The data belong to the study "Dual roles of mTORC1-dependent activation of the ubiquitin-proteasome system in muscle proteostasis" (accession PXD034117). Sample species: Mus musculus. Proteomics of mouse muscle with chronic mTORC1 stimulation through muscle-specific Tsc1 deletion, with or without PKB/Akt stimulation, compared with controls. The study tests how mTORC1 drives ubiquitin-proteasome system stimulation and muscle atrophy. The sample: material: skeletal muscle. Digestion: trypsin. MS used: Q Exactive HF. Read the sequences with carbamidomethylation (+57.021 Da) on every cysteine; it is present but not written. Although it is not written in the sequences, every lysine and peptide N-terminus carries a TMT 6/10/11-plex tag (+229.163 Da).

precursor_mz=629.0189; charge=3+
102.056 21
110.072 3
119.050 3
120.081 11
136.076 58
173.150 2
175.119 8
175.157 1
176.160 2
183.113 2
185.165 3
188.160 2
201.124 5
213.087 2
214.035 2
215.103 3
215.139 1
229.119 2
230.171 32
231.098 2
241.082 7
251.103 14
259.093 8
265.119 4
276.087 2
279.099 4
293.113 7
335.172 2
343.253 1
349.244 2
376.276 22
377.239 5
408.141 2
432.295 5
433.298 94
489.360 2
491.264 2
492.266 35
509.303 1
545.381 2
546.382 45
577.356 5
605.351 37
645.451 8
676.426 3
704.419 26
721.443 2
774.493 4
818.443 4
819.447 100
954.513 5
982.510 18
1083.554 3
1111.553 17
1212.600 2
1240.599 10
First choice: FDLVDYEEVLGK
Probability correct: 99%
PTMs: only the fixed ones
Chemical formula: C82[13C]8H139N15[15N]2O26
Monoisotopic mass: 1884.0286 Da
Error: +3.3 ppm
Intensity explained: 92%
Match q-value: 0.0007
From protein: Aspartyl/asparaginyl beta-hydroxylase (Asph, Q8BSY0)
Organism: Mus musculus
Neutral mass: 1884.035 Da
Matched peaks:
376.276,y1
433.298,y2
546.382,y3
645.451,y4
774.493,y5
377.239,b1
492.266,b2
605.351,b3
704.419,b4
819.447,b5
982.510,b6
1111.553,b7
1240.599,b8
349.244,a1
577.356,a3
676.426,a4
954.513,a6
1083.554,a7
1212.600,a8
201.124,internal DL-28
215.103,internal VD
229.119,internal DL
231.098,internal EE-28
241.082,internal EE-18
251.103,internal DY-28
259.093,internal EE
265.119,internal YE-28
279.099,internal DY
293.113,internal YE
408.141,internal DYE
102.056,immonium E
120.081,immonium F
136.076,immonium Y
230.171,whole tag